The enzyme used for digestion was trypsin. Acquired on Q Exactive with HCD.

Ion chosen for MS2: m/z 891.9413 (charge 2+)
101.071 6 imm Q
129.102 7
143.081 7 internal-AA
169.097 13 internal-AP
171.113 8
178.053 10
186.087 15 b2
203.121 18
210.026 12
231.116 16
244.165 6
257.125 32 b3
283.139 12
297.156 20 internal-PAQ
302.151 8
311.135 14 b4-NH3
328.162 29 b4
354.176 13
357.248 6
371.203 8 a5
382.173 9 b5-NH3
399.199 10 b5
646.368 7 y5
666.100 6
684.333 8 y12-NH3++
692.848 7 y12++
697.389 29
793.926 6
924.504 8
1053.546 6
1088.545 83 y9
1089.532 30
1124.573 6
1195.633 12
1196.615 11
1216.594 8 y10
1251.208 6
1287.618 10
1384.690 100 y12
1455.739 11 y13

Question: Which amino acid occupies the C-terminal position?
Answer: R, that is, arginine.

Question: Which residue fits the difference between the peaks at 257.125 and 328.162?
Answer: The gap equals 71.037 and corresponds to alanine (A), which has a residue mass of 71.037.

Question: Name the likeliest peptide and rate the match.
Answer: ANAAAPAQPSEELINMR
Assignment confidence: secure

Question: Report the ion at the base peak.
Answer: The ion y12 gives the peak at m/z 1384.690; it corresponds to the last 12 residues (PAQPSEELINMR), charge 1+.

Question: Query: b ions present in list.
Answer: b2, b3, b4 and b5.

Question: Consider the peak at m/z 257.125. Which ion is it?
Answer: The ion b3 gives the peak at m/z 257.125; it corresponds to the first 3 residues (ANA), charge 1+.

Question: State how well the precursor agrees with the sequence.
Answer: The error is -2.8 ppm relative to the theoretical m/z of 891.9438.